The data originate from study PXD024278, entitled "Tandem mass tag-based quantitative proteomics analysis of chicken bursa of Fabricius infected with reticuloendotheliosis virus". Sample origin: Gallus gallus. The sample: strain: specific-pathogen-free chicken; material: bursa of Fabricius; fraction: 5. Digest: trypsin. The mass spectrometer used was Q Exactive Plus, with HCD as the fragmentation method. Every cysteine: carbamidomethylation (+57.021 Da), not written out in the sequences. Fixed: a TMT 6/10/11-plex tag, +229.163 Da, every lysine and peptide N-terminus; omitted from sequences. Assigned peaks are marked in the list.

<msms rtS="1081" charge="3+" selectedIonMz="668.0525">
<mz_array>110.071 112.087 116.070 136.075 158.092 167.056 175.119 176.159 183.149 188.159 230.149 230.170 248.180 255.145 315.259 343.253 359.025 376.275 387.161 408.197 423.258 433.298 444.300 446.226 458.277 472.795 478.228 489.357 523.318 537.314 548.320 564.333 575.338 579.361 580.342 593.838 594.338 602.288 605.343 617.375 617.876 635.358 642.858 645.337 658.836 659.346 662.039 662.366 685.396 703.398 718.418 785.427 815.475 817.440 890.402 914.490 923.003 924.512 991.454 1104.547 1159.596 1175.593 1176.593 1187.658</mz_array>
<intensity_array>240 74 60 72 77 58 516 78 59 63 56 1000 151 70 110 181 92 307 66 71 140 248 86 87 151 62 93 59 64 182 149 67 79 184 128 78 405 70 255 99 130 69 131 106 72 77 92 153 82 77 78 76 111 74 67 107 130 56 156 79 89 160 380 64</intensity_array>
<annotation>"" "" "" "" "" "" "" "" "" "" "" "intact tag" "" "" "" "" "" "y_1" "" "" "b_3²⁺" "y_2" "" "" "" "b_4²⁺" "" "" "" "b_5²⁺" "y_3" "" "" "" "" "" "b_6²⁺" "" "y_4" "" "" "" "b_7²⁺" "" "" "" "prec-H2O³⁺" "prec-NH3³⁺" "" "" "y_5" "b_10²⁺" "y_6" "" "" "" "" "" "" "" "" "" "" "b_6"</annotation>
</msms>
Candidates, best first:
- EKEVENPLGDGK [99%]
Mods: only the fixed ones
Formula: C79[13C]12H151N18[15N]3O28
Theoretical neutral mass: 2001.1351 Da
Intensity explained: 40%
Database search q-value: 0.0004
Species: Gallus gallus
Observed mass: 2001.136 Da